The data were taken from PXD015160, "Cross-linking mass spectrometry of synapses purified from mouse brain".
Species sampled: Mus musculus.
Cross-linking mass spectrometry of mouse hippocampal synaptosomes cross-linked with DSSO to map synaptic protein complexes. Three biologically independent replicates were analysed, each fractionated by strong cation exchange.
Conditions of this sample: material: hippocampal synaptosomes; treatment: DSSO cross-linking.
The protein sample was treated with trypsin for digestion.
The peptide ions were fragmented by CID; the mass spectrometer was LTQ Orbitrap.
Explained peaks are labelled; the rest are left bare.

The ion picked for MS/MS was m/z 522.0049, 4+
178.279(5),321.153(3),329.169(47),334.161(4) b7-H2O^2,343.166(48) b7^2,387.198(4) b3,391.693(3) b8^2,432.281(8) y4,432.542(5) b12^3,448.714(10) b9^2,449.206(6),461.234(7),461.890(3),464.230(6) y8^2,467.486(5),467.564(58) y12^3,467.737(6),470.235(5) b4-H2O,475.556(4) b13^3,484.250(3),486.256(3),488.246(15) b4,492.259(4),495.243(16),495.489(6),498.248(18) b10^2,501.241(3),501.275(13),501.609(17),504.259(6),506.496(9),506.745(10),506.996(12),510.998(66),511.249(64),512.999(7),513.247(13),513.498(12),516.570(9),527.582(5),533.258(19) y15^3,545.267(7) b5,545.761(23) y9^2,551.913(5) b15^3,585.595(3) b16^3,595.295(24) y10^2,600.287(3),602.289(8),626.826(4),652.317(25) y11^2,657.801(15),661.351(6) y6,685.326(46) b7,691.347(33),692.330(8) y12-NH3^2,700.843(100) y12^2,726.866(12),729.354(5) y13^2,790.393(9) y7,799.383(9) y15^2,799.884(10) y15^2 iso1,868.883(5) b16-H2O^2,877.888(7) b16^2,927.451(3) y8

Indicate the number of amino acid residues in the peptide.
19 residues.

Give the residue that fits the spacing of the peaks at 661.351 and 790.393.
Here the gap is 129.042, a match for glutamate (E) with its residue mass of 129.043.

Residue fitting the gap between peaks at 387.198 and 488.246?
Between the peaks lies a gap of 101.048, matching threonine (T), for which the residue mass is 101.048.

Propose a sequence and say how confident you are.
RETTGT(-h2o)GPNVYHENDTIAK
Estimated probability: 0.90
Close rivals: none found

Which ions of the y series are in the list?
y4, y6, y7, y8, y9, y10, y11, y12, y13 and y15.

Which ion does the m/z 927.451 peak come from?
The peak at m/z 927.451 is y8: the last 8 residues (HENDTIAK), charge 1+.